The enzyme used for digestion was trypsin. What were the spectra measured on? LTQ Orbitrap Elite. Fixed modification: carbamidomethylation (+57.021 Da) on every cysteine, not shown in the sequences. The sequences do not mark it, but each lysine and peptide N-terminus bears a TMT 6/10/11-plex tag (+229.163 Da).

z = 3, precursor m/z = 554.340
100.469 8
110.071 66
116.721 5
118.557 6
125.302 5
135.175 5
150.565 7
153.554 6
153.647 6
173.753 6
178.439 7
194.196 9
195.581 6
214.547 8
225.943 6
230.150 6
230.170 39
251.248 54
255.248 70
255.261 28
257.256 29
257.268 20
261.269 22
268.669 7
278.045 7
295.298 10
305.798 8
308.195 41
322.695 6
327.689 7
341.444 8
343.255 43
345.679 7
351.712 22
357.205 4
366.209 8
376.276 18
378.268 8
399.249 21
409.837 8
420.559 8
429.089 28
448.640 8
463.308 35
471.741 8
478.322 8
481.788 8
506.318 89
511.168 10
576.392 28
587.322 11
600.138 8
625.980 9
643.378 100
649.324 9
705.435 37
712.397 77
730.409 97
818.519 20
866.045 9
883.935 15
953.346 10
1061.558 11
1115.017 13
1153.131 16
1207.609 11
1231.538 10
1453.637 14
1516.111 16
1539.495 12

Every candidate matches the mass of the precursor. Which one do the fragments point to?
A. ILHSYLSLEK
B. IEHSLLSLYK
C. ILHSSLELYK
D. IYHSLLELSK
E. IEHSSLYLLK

Option: D; peptide: IYHSLLELSK. Matched b and y ions: 5 for A, 3 for B, 3 for C, 9 for D and 3 for E.

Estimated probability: 0.99
What each peak is:
110.071: Imm-H
230.170: intact tag
343.255: b(1)
376.276: y(1)
463.308: y(2)
478.322: a(2)
506.318: b(2)
576.392: y(3)
643.378: b(3)
705.435: y(4)
712.397: b(4)-H2O
730.409: b(4)
818.519: y(5)